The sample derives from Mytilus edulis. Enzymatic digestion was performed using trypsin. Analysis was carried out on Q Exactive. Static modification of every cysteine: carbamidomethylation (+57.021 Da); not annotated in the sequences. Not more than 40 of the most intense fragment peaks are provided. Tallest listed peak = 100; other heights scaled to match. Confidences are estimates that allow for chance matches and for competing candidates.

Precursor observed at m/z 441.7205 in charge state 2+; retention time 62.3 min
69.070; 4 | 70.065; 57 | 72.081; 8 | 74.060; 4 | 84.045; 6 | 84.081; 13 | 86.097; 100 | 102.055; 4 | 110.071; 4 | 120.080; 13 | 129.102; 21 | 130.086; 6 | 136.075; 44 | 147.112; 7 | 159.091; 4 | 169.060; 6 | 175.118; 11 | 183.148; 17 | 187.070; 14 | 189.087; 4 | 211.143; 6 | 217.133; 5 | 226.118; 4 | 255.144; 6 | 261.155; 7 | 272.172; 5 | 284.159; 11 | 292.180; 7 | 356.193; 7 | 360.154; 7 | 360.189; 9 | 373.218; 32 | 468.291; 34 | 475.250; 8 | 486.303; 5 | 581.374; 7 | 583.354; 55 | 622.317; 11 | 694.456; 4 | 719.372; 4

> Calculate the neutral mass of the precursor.
881.426 Da, the result of (m/z minus 1.00728) times 2.

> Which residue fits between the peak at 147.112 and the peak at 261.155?
Observed difference: 114.043. Matching residue: asparagine (N). Residue mass: 114.043.

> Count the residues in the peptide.
The peptide is 7 residues long.

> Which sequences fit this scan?
1. YPFDVNK, almost certain, 99%

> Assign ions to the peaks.
immonium P = 70.065, immonium V = 72.081, immonium K-NH3 = 84.081, immonium F = 120.080, y1-H2O+ = 129.102, y1-NH3+ = 130.086, immonium Y = 136.075, y1+ = 147.112, y2+ = 261.155, internal PFD = 360.154, y6++ = 360.189, y4+ = 475.250, y5+ = 622.317, y6+ = 719.372